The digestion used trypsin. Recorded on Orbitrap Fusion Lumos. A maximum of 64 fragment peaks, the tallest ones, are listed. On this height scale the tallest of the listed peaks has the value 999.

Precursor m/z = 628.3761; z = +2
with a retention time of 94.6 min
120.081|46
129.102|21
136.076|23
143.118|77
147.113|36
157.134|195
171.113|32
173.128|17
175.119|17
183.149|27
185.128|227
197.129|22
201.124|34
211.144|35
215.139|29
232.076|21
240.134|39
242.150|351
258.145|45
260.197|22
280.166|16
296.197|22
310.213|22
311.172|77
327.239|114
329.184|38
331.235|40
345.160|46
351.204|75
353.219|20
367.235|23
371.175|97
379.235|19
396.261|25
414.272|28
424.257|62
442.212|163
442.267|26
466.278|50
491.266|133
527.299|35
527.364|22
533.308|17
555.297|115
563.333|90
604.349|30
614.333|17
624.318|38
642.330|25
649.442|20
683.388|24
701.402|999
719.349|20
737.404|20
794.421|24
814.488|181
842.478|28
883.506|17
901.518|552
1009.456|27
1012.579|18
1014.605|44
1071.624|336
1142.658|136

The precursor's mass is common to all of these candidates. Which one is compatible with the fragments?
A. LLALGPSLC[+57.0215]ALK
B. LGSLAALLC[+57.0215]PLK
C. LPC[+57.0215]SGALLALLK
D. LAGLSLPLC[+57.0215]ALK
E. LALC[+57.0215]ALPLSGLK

Option D: LAGLSLPLC[+57.0215]ALK. Matches among the b and y ions: 6 for A, 7 for B, 5 for C, 15 for D and 5 for E.

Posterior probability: 0.99
What each peak is:
y1-H2O	129.102
internal GL-CO	143.118
y1	147.113
a2	157.134
internal GL	171.113
internal LS-CO	173.128
internal LP-CO	183.149
b2	185.128
internal LS	201.124
internal LP	211.144
internal C[+57.0215]A	232.076
internal GLS-H2O	240.134
b3	242.150
internal GLS	258.145
y2	260.197
internal AGLS	329.184
y3	331.235
internal LC[+57.0215]A	345.160
y6 2+	351.204
internal PLC[+57.0215]	371.175
a5	414.272
b5-H2O	424.257
internal PLC[+57.0215]A	442.212
b5	442.267
y4	491.266
internal PLC[+57.0215]AL	555.297
y5	604.349
y6	701.402
y7	814.488
y8-H2O	883.506
y8	901.518
y9	1014.605
y10	1071.624
y11	1142.658